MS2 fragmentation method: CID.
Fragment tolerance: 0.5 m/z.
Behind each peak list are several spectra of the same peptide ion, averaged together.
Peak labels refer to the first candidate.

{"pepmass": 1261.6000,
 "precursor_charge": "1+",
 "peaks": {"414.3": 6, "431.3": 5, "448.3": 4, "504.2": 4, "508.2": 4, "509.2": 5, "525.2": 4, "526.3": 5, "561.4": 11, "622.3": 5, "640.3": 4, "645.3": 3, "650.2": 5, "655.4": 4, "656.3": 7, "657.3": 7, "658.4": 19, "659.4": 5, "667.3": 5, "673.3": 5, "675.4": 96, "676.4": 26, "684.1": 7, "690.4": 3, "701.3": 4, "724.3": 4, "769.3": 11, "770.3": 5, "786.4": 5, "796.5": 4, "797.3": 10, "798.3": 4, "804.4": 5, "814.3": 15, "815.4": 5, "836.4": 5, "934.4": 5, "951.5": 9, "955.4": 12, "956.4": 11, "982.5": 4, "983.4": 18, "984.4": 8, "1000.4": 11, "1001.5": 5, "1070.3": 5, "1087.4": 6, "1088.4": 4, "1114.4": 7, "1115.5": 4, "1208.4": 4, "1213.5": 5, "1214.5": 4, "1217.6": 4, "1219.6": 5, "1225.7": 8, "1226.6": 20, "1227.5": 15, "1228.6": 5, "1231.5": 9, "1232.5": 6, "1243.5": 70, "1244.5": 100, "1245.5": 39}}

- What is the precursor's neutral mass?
  Mass (neutral) 1260.593 Da, computed as (m/z − 1.00728) × 1.

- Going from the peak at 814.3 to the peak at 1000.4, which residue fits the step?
  The difference is 186.1, which corresponds to tryptophan (W), residue mass 186.1.

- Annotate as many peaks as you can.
  561.4 = y4; 675.4 = y5 +N; 951.5 = y7 +FE; 814.3 = b6; 1000.4 = b7 +W; 658.4 = y5-NH3; 1243.5 = precursor-H2O; 1244.5 = precursor-NH3; 659.4 = y5-NH3 M+1; 676.4 = y5 M+1; 815.4 = b6 M+1; 1001.5 = b7 M+1

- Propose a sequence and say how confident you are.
  1. FYFENLWSR: 0.99

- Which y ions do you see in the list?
  y4, y5 and y7.

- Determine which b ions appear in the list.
  b6 and b7.

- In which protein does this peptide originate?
  Calcium/calmodulin-dependent protein kinase type II subunit alpha (Camk2a, P11275), residues 397 to 405.

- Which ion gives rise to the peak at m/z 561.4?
  Identity of m/z 561.4: y4 - the last 4 residues (LWSR), charge 1+.